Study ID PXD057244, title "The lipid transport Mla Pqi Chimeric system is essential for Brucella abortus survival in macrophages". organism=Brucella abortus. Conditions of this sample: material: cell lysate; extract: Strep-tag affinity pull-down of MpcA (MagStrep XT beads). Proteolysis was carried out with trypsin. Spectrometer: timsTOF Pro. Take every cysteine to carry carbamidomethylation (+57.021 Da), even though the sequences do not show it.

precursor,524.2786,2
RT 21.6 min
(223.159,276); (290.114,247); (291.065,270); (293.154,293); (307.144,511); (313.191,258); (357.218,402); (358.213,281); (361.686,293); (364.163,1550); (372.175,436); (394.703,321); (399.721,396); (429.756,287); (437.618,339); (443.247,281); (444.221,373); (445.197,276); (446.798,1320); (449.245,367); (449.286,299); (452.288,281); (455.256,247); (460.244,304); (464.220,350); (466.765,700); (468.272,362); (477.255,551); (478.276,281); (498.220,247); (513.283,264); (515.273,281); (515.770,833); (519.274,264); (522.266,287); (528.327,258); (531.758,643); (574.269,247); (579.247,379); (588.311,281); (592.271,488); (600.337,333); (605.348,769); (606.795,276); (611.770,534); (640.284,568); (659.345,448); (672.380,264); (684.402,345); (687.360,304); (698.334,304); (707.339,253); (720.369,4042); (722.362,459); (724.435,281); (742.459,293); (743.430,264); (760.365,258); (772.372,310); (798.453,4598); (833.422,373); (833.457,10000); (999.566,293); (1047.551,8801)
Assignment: DVLDKIGCK, near certain, 99%
Modifications: only the fixed ones
Precursor error: -0.4 ppm
Organism: Brucella abortus
Residues the ladder does not order: C8-K9
Assignments:
ion	m/z
y2-17	290.11
y2	307.14
y3	364.16
y8^2	466.77
y4	477.26
p-18^2	515.27
p-17^2	515.77
y5-17	588.31
y5	605.35
b6	684.40
y6	720.37
y7	833.46
p	1047.55